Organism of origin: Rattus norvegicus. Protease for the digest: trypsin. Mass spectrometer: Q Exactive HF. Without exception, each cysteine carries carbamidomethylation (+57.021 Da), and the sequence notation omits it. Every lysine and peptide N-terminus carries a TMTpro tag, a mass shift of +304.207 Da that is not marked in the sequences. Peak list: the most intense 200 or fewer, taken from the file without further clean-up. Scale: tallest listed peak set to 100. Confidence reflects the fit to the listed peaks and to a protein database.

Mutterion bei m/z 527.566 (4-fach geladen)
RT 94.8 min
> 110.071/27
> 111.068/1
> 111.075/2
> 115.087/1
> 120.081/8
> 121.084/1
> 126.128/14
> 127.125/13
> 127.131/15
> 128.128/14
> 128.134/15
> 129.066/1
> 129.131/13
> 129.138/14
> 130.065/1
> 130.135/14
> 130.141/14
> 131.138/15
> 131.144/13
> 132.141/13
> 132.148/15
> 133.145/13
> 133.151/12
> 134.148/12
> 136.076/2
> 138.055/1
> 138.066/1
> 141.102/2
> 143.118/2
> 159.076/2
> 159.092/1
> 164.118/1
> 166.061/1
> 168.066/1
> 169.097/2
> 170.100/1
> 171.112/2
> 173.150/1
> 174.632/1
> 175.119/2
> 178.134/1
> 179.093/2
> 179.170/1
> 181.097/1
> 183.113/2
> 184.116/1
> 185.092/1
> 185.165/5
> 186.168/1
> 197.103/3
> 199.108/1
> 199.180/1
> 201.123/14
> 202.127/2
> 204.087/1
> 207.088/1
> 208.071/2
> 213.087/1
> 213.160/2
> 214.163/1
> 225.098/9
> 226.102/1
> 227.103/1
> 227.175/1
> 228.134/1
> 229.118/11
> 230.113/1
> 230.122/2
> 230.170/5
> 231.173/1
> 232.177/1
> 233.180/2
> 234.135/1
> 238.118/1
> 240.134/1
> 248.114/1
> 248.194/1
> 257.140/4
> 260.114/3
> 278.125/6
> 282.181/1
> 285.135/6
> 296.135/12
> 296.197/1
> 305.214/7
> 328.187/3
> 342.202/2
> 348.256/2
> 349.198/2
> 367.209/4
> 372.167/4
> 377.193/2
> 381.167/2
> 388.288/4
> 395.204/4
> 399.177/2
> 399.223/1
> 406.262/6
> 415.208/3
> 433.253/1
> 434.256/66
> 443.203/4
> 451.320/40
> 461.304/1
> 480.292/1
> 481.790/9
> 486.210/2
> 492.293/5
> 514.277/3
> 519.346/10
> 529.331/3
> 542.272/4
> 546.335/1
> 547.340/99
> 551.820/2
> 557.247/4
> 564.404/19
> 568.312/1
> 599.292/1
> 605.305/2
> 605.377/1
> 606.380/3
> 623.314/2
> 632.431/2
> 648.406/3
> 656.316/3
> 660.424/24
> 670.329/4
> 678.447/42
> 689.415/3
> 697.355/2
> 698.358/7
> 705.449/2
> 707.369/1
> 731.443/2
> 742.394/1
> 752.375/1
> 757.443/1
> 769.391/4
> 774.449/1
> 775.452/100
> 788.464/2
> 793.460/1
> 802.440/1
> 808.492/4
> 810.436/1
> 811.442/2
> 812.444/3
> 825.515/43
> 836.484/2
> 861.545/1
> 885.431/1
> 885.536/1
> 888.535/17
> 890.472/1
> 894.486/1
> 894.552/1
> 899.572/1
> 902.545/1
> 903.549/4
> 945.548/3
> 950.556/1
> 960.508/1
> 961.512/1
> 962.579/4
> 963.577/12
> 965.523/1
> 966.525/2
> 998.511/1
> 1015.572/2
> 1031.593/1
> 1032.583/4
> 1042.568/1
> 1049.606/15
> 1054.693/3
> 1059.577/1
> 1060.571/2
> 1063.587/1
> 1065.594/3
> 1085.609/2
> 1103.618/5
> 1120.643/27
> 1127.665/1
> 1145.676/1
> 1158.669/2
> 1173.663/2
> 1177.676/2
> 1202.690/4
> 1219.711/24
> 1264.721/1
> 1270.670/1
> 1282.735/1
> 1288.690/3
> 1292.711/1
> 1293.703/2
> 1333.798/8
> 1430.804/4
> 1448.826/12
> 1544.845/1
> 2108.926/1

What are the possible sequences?
ELLDLVASHFNLK
Certainty: 99%

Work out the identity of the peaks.
451.320 is y1, 564.404 is y2, 678.447 is y3, 825.515 is y4, 962.579 is y5, 481.790 is y5^2+, 1049.606 is y6, 1120.643 is y7, 1219.711 is y8, 434.256 is b1, 547.340 is b2, 660.424 is b3, 775.452 is b4, 888.535 is b5, 1145.676 is b8, 1282.735 is b9, 808.492 is y4-NH3, 945.548 is y5-NH3, 1031.593 is y6-H2O, 1032.583 is y6-NH3, 1103.618 is y7-NH3, 551.820 is y7-H2O^2+, 1202.690 is y8-NH3, 1430.804 is y10-NH3, 529.331 is b2-H2O, 757.443 is b4-H2O, 1127.665 is b8-H2O, 1264.721 is b9-H2O, 406.262 is a1, 519.346 is a2, 632.431 is a3, 143.118 is internal VA-CO, 159.076 is internal AS, 171.112 is internal VA, 185.165 is internal LV-CO, 197.103 is internal SH-CO, 199.180 is internal LL-CO, 201.123 is internal LD-CO, 207.088 is internal SH-H2O, 213.160 is internal LV, 225.098 is internal SH, 227.175 is internal LL, 228.134 is internal NL, 229.118 is internal LD, 257.140 is internal HF-CO, 278.125 is internal ASH-H2O, 285.135 is internal HF, 296.135 is internal ASH, 328.187 is internal DLV, 342.202 is internal LLD, 372.167 is internal SHF, 395.204 is internal VASH, 399.177 is internal HFN, 399.223 is internal DLVA, 443.203 is internal ASHF, 486.210 is internal SHFN, 110.071 is immonium H, 120.081 is immonium F, 305.214 is cleaved tag, 126.128 is tag reporter, 127.125 is tag reporter, 127.131 is tag reporter, 128.128 is tag reporter, 128.134 is tag reporter, 129.131 is tag reporter, 129.138 is tag reporter, 130.135 is tag reporter, 130.141 is tag reporter, 131.138 is tag reporter, 131.144 is tag reporter, 132.141 is tag reporter, 132.148 is tag reporter, 133.145 is tag reporter, 133.151 is tag reporter, 134.148 is tag reporter, 111.075 is immonium H iso1, 121.084 is immonium F iso1, 186.168 is internal LV-CO iso1, 202.127 is internal LD-CO iso1, 214.163 is internal LV iso1, 226.102 is internal SH iso1, 227.103 is internal SH iso2, 230.122 is internal LD iso1

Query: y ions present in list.
y1, y2, y3, y4, y5, y6, y7 and y8.